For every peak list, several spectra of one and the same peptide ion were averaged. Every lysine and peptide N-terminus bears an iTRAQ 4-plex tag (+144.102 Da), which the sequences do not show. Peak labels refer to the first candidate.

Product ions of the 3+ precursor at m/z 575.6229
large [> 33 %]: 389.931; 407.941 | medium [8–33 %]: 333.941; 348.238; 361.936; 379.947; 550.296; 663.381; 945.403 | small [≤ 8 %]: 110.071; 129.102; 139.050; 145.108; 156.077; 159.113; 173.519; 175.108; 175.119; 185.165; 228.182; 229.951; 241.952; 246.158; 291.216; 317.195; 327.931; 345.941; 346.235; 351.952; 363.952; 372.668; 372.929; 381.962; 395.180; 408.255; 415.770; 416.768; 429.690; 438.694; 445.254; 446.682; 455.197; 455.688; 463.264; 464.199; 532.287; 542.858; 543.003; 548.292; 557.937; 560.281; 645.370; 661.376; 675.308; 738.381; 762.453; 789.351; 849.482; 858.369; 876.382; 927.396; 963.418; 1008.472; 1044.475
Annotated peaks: 145.108 -> cleaved tag | 246.158 -> b1 | 291.216 -> y1 | 317.195 -> b2 | 348.238 -> y2 | 445.254 -> b3 | 463.264 -> y3 | 532.287 -> y4-H2O | 550.296 -> y4 | 560.281 -> b4 | 645.370 -> y5-H2O | 663.381 -> y5 | 675.308 -> b5 | 762.453 -> y6 | 789.351 -> b6 | 849.482 -> y7 | 858.369 -> b7-H2O | 876.382 -> b7 | 945.403 -> b8-H2O | 963.418 -> b8 | 1044.475 -> b9-H2O
Putative peptide: TAQDDNSSVLSDGK
Posterior probability: 0.99
Alternatives: none found
Mods: only the fixed ones; Formula: C64[13C]6H117N19[15N]2O29; Calculated monoisotopic mass: 1723.8468 Da

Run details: The biological material was derived from Plasmodium falciparum. How were the ions fragmented? By HCD.